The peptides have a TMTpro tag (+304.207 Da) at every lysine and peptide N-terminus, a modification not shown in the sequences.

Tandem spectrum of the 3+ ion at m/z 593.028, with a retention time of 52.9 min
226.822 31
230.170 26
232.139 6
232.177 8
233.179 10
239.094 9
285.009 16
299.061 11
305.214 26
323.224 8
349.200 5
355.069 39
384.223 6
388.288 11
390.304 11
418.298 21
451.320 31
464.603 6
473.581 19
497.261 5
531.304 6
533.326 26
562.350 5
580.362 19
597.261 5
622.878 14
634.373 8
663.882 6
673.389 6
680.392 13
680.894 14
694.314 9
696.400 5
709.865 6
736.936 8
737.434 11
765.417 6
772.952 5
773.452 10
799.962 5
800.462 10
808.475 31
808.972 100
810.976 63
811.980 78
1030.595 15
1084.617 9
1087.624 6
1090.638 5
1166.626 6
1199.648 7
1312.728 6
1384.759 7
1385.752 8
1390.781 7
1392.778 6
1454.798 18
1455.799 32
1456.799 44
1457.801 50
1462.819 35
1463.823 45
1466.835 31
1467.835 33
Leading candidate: IDTMKEK
P(correct): 90%
Modified residues: only the fixed ones
Theoretical neutral mass: 1776.0637 Da
Matched intensity: 18%
Bonds covered: 6 of 6
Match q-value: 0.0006
Protein's organism: Bdellovibrio bacteriovorus
Order taken from the database: none
Fragment matches: 451.32 (y1) | 580.36 (y2) | 622.88 (y5²⁺) | 680.39 (y6²⁺) | 418.30 (b1) | 533.33 (b2) | 634.37 (b3) | 765.42 (b4) | 663.88 (b6²⁺) | 562.35 (y2-H2O) | 390.30 (a1) | 305.21 (whole tag) | 680.89 (y6²⁺ M+1)

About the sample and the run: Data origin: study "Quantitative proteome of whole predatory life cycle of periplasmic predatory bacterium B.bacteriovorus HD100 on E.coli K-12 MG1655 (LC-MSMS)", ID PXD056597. Species sampled: Bdellovibrio bacteriovorus HD100. The sample: strain: HD100 and K-12 MG1655; material: cell pellet; genotype: wild type; medium: Ca/HEPES buffer. The digesting enzyme was trypsin. The spectra were recorded on Orbitrap Fusion Lumos.